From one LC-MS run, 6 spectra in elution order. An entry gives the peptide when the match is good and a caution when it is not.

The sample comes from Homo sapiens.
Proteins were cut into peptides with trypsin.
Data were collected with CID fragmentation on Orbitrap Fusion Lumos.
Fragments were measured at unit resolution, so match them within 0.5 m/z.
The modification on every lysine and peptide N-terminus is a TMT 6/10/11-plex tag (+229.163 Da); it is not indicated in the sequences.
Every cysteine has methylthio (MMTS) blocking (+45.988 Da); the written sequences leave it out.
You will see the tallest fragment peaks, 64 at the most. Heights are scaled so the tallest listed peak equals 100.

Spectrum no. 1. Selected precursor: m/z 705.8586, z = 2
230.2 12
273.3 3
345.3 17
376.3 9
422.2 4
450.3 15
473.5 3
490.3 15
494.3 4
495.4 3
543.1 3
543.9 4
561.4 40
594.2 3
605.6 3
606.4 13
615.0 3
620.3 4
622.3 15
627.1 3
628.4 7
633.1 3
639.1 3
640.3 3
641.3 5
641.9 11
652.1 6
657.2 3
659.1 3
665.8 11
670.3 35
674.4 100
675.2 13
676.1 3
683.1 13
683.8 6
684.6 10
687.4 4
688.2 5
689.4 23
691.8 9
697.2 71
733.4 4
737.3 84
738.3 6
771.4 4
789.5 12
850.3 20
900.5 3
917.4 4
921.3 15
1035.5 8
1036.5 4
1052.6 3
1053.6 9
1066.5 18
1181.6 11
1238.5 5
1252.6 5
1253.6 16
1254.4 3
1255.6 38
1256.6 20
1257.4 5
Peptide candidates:
- DCQDIANK 0.99
Organism: Homo sapiens
Peak labels: {"345.3": "b(1)", "376.3": "y(1)", "450.3": "y(6)-H2O²⁺", "490.3": "y(2)", "494.3": "b(2)", "561.4": "y(3)", "594.2": "a(3)", "622.3": "b(3)", "674.4": "y(4)", "675.2": "y(4) iso1", "697.2": "parent-H2O²⁺", "737.3": "b(4)", "738.3": "b(4) iso1", "771.4": "y(5)-H2O", "789.5": "y(5)", "850.3": "b(5)", "900.5": "y(6)-NH3", "917.4": "y(6)", "921.3": "b(6)", "1035.5": "b(7)", "1036.5": "b(7) iso1", "1066.5": "y(7)"}

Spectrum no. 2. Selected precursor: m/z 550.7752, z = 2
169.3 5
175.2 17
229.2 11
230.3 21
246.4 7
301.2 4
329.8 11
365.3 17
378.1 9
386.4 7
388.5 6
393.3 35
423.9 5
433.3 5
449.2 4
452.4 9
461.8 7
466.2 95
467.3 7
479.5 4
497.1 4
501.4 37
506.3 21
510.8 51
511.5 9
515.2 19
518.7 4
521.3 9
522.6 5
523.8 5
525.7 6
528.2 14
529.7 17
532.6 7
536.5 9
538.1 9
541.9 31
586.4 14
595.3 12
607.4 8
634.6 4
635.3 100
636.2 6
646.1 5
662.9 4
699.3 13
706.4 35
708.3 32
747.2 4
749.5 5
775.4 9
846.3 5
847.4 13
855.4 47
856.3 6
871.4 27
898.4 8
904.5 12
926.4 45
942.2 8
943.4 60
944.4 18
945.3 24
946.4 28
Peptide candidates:
- YIEACAR 0.99
Organism: Homo sapiens
Peak labels: {"175.2": "y(1)", "229.2": "y(2)-NH3", "365.3": "a(1)", "378.1": "y(3)-NH3", "393.3": "b(1)", "449.2": "y(4)-NH3", "466.2": "y(4)", "467.3": "y(4) iso1", "506.3": "b(2)", "541.9": "parent-H2O²⁺", "595.3": "y(5)", "607.4": "a(3)", "635.3": "b(3)", "636.2": "b(3) iso1", "706.4": "b(4)", "708.3": "y(6)", "855.4": "b(5)", "856.3": "b(5) iso1", "898.4": "a(6)", "926.4": "b(6)"}

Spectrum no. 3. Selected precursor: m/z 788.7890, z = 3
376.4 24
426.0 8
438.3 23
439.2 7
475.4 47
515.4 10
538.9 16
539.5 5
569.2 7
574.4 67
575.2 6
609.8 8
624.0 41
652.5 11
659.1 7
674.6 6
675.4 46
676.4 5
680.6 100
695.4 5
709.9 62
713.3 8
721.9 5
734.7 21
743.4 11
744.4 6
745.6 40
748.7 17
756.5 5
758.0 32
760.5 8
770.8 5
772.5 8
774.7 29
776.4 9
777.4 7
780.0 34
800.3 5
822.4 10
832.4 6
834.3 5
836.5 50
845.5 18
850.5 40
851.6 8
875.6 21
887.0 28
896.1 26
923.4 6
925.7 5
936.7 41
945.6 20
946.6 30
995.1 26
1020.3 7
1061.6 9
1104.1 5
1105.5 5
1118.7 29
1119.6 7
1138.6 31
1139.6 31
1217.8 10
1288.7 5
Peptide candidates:
- VSVPTHPEAVGDASLTVVK 0.99
Organism: Homo sapiens
Peak labels: {"376.4": "y(1)", "426.0": "b(6)²⁺", "438.3": "y(6)²⁺", "475.4": "y(2)", "515.4": "b(3)", "538.9": "b(8)²⁺", "574.4": "y(3) or b(9)²⁺", "609.8": "y(10)²⁺", "624.0": "b(10)²⁺", "652.5": "b(11)²⁺", "675.4": "y(4)", "676.4": "y(4) iso1", "695.4": "b(5)-H2O", "713.3": "b(5)", "745.6": "b(13)²⁺", "758.0": "y(13)²⁺", "780.0": "b(14)-H2O²⁺", "832.4": "b(6)-H2O", "836.5": "b(15)-H2O²⁺", "845.5": "b(15)²⁺", "850.5": "b(6)", "851.6": "b(6) iso1", "875.6": "y(6)", "887.0": "b(16)-H2O²⁺", "896.1": "b(16)²⁺", "925.7": "y(16)²⁺", "936.7": "b(17)-H2O²⁺", "945.6": "b(17)²⁺", "946.6": "y(7)", "995.1": "b(18)²⁺", "1061.6": "y(8)", "1118.7": "y(9)", "1119.6": "y(9) iso1", "1217.8": "y(10)", "1288.7": "y(11)"}

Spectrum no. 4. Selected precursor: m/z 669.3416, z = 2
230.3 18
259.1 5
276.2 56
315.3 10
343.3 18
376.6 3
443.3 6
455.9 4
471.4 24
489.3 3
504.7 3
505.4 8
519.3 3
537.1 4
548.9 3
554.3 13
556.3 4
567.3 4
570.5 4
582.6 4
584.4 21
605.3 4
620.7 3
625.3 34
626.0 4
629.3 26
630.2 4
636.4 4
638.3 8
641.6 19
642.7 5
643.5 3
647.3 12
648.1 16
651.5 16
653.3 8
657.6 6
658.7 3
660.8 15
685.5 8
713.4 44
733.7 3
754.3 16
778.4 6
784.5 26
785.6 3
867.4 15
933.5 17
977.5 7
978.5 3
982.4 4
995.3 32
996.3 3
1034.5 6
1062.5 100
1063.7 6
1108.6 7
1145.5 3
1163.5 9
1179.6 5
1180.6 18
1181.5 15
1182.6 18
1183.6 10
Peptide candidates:
- LQLEACETR 0.99
Organism: Homo sapiens
Peak labels: {"259.1": "y(2)-NH3", "276.2": "y(2)", "315.3": "a(1)", "343.3": "b(1)", "443.3": "a(2)", "471.4": "b(2)", "537.1": "y(4)-NH3", "554.3": "y(4)", "556.3": "a(3)", "567.3": "b(3)-NH3", "584.4": "b(3)", "625.3": "y(5)", "713.4": "b(4)", "754.3": "y(6)", "784.5": "b(5)", "785.6": "b(5) iso1", "867.4": "y(7)", "933.5": "b(6)", "977.5": "y(8)-H2O", "995.3": "y(8)", "996.3": "y(8) iso1", "1034.5": "a(7)", "1062.5": "b(7)", "1063.7": "b(7) iso1", "1145.5": "b(8)-H2O", "1163.5": "b(8)"}

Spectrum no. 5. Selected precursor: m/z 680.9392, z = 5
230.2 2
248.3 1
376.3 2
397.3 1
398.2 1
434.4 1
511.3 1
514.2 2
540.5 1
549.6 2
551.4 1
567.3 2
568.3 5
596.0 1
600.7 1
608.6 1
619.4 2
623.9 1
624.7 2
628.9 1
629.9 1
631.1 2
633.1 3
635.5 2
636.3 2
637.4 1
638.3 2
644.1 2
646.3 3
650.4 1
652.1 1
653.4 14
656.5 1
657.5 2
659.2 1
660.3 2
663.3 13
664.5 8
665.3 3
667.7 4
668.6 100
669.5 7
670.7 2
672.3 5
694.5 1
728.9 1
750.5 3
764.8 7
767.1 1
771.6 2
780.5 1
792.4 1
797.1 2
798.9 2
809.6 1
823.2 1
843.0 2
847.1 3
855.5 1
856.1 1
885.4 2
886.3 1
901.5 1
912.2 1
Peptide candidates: no peptide assigned

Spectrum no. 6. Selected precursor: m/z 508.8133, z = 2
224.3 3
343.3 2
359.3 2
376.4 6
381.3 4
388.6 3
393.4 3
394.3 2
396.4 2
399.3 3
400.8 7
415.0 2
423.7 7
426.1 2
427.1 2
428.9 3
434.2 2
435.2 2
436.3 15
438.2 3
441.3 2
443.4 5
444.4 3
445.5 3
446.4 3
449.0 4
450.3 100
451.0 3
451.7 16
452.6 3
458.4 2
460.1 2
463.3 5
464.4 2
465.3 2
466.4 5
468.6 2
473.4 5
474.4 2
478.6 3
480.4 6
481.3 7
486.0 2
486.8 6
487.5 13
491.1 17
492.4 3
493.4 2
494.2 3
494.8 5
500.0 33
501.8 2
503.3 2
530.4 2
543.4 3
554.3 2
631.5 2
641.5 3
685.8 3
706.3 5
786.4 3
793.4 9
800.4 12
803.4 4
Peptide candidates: none found